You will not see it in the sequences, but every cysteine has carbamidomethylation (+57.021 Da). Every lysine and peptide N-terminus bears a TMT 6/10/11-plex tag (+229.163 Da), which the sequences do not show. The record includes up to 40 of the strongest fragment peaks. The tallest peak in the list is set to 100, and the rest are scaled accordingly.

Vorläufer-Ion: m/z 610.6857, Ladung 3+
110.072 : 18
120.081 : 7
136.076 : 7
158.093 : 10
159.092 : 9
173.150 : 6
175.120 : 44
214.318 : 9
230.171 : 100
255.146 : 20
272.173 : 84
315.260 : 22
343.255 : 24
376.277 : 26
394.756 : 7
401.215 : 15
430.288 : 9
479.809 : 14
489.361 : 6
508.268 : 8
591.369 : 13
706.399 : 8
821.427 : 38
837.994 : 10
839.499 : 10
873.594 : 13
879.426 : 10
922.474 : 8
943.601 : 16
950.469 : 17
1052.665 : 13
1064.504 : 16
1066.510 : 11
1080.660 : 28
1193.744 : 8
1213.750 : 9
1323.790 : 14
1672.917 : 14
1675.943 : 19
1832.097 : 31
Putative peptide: QKVEHIEWFR
Estimated probability: 99%
Runners-up: none
Error: -0.1 ppm
Share of listed intensity explained: 35%
Bonds covered: 5 of 9
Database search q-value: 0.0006
Taxon: Homo sapiens
Measured neutral mass: 1829.035 Da
Peak assignments:
110.072,H immonium
120.081,F immonium
158.093,y1-NH3+
159.092,W immonium
175.120,y1+
230.171,intact tag
508.268,y3+
943.601,b4+
1052.665,a5+
1080.660,b5+
1193.744,b6+

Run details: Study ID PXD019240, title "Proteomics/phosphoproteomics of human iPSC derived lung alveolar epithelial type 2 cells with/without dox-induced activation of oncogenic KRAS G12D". Species: Homo sapiens. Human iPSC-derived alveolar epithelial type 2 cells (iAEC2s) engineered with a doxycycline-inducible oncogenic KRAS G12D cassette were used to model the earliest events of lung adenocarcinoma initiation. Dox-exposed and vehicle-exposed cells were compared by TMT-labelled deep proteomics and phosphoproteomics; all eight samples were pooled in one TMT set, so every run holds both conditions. The sample was digested using trypsin. The data come from Q Exactive HF-X. Note that fragments of known charge are reported as if singly charged.